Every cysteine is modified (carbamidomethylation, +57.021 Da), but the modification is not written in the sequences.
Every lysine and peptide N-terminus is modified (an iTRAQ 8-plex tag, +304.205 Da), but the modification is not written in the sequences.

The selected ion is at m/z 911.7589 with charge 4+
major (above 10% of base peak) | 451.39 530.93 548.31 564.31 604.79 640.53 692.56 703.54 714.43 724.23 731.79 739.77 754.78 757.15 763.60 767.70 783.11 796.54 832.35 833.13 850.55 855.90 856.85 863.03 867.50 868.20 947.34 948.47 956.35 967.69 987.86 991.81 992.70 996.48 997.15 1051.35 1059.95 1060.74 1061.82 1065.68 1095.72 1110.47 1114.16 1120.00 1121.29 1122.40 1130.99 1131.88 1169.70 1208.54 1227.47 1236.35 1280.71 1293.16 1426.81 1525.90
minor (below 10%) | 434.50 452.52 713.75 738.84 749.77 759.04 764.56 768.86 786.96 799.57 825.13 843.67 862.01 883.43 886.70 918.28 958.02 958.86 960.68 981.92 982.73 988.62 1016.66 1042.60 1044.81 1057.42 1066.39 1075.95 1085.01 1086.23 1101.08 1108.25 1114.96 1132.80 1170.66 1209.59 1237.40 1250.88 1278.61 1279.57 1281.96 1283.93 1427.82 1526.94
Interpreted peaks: no ion series assigned
Assignment: not identified

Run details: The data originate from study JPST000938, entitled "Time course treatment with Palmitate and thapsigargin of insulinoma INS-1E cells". Sample origin: Rattus rattus. Sample details: material: INS-1E insulinoma cells; strain: INS-1E. Cleavage enzyme: trypsin. Note that the data were acquired on LTQ Orbitrap Velos with CID fragmentation. MS2 resolution: low (0.5 m/z tolerance).